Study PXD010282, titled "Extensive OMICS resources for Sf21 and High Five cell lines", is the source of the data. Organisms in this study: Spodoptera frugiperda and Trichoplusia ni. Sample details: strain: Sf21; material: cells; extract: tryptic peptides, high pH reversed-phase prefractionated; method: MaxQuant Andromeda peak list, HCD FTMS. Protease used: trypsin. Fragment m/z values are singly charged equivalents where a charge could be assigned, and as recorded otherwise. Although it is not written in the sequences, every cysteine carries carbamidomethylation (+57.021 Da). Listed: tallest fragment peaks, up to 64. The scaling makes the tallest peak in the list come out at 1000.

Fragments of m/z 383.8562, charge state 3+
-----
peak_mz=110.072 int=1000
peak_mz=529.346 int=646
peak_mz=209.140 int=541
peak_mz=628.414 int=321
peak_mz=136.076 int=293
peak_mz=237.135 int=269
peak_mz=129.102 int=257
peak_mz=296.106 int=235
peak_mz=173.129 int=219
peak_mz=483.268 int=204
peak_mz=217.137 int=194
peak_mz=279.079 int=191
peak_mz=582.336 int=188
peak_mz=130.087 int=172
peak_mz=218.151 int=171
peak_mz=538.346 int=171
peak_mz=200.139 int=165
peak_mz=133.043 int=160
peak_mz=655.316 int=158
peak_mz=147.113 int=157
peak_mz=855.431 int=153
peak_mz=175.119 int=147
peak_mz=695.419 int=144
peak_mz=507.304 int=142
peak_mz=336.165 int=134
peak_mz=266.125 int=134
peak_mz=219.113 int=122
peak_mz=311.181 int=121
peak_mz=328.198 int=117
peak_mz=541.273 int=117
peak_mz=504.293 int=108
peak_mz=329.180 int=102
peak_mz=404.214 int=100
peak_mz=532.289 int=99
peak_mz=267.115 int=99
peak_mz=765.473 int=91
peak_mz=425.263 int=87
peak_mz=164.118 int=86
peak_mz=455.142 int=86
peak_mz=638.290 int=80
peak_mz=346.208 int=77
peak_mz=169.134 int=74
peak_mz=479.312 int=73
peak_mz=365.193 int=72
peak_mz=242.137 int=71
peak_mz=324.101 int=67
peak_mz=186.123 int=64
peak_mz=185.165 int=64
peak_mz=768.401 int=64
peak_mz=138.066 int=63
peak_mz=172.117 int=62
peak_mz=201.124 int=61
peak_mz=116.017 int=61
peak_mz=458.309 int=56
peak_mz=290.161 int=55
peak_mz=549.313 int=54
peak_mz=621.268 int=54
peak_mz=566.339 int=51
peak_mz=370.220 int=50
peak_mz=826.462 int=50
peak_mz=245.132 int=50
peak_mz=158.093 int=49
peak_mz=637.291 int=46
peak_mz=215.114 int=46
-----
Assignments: imm. H at 110.072, y(1)-H2O at 129.102, y(1)-NH3 at 130.087, a(1) at 133.043, imm. Y at 136.076, y(1) at 147.113, y(2)-H2O at 200.139, y(2)-NH3 at 201.124, y(2) at 218.151, y(4)++ at 242.137, a(2) at 296.106, b(2) at 324.101, y(3)-H2O at 328.198, y(3)-NH3 at 329.180, y(3) at 346.208, VHQ internal at 365.193, b(3) at 455.142, y(4) at 483.268, y(5) at 582.336, y(6) at 695.419, y(7) at 826.462
Peptide: CYMLVHQAK (0.99)
Mods: only the fixed ones; Chemical formula: C50H80N14O13S2; Error: -0.3 ppm; Share of listed intensity explained: 41%; Bonds covered: 7 of 8; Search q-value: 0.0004; Precursor neutral mass: 1148.547 Da